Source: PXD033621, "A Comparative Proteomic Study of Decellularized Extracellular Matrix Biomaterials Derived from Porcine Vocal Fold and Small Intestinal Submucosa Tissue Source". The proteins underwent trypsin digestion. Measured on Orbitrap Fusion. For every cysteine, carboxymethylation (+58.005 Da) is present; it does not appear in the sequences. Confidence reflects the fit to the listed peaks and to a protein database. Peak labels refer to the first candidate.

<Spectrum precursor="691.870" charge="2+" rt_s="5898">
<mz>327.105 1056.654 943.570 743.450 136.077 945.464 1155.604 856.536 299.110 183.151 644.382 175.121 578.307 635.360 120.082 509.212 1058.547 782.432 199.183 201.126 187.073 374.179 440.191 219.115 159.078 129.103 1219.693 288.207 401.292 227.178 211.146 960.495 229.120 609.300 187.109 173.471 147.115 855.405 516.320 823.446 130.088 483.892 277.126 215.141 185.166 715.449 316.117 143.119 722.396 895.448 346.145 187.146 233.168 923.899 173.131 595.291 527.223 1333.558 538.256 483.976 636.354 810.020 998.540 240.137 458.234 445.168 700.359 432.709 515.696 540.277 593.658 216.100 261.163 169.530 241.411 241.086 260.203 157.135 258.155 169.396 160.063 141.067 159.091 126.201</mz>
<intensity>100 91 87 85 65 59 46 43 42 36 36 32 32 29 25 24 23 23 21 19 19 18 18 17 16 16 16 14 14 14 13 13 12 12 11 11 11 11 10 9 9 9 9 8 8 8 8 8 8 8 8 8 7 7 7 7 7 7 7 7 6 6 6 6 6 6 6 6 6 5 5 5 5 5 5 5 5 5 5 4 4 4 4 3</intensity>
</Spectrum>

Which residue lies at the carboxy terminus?
R, arginine.

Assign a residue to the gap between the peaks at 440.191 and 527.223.
Gap 87.032: serine (S), residue mass 87.032.

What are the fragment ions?
b2 at 327.105, y9 at 1056.654, y8 at 943.570, y6 at 743.450, Imm-Y at 136.077, y7 at 856.536, a2 at 299.110, y5 at 644.382, y1 at 175.121, b4-H2O at 509.212, int(IL-CO) at 199.183, int(LS) at 201.126, b3 at 440.191, y10 at 1219.693, y2 at 288.207, y3 at 401.292, int(IL) at 227.178, int(DI) at 229.120, y4 at 516.320, int(M(diox)L) at 277.126, int(LS-CO) at 173.131, b4 at 527.223

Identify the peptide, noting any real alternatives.
#1 YM(diox)LSIVQDILR (probable, 90%)

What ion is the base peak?
m/z 327.105 corresponds to b2, i.e. the first 2 residues (YM), charge 1+.

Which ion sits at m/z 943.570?
m/z 943.570, ion y8, the last 8 residues (SIVQDILR), charge 1+.